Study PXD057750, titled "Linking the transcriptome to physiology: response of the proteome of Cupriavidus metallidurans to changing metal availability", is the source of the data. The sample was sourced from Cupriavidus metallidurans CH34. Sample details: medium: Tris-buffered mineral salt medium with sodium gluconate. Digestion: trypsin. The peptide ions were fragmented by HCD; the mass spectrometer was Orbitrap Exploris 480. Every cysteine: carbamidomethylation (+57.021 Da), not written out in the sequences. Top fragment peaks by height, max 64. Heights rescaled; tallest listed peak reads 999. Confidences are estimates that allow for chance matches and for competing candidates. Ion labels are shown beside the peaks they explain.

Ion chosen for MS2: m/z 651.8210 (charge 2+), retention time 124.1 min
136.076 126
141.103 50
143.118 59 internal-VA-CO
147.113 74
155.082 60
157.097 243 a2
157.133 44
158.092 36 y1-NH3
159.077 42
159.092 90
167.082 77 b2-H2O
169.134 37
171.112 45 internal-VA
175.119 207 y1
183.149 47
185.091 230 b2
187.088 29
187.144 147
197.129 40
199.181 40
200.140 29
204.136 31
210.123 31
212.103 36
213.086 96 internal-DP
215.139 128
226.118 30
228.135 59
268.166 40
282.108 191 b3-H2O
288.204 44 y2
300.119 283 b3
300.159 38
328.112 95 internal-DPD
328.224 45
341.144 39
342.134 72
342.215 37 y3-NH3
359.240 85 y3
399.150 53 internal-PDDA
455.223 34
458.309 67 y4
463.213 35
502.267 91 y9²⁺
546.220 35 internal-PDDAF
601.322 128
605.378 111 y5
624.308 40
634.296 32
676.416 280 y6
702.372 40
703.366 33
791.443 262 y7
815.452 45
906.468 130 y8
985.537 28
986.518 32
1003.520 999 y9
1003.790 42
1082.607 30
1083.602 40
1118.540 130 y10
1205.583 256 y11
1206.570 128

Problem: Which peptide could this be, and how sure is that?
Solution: PSDPDDAFVALR
Match confidence: confident
Not ruled out: none in contention

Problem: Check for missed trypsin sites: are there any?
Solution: No missed cleavages.

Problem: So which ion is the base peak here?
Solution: The peak at m/z 1003.520 comes from y9, that is, the last 9 residues (PDDAFVALR), charge 1+.

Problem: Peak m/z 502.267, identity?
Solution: The signal at m/z 502.267 is annotated y9²⁺: the last 9 residues (PDDAFVALR), charge 2+.

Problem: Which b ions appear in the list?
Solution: b2 and b3.